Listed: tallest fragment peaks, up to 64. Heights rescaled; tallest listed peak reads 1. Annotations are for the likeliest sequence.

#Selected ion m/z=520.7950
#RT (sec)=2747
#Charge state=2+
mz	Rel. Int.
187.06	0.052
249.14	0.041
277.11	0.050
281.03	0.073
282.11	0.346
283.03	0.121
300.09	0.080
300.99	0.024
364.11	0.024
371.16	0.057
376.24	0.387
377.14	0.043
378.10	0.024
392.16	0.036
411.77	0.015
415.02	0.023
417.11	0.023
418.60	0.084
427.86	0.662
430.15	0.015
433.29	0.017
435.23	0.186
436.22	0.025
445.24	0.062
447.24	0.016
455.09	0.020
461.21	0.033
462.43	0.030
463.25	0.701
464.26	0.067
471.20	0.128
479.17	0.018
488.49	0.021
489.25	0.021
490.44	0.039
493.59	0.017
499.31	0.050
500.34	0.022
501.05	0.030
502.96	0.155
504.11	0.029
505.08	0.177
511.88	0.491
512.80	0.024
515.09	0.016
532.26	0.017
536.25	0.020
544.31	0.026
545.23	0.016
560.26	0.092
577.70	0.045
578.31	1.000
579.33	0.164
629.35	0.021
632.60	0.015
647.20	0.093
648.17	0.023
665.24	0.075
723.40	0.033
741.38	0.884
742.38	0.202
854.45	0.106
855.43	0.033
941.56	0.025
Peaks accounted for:
y3+: 578.31
y4+: 741.38
y2+ or b4+: 463.25
y5++: 427.86
precursor-H2O++: 511.88
y1+: 376.24
b3-H2O+: 282.11
y4+ M+1: 742.38
a4+: 435.23
y3+ M+1: 579.33
y6++: 471.20
y5+: 854.45
b6-H2O+: 647.20
b5-H2O+ or y3-H2O+: 560.26
b3+: 300.09
b6+: 665.24
y4++: 371.16
b2+: 187.06
y1+ M+1: 377.14
y4-H2O+: 723.40
y5+ M+1: 855.43
y6+: 941.56
b6-H2O+ M+1: 648.17
Shortlist:
  VSIYDSK[TMT6plex]	0.99
Chemical formula: C44[13C]4H78N9[15N]O15; Monoisotopic mass: 1039.5753 Da; Error: +0.2 ppm; Intensity explained: 79%; Backbone bonds with an ion: 5 of 6; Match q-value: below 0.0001; Organism: Homo sapiens; Observed mass: 1039.575 Da; Order not fixed by the main ion series: D5-S6

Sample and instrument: The specimen is from Homo sapiens. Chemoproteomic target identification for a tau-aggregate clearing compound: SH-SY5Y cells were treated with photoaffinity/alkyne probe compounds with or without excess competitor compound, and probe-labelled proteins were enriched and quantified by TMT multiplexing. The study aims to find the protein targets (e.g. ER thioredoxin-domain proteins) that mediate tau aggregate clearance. Sample details: strain: SH-SY5Y; material: cell lysate; extract: streptavidin enrichment of probe-labelled proteins. Peptides were produced with trypsin as the protease. The instrument in this experiment was Orbitrap Fusion Lumos; ions were fragmented by CID. Fragment m/z values are accurate only to about 0.5.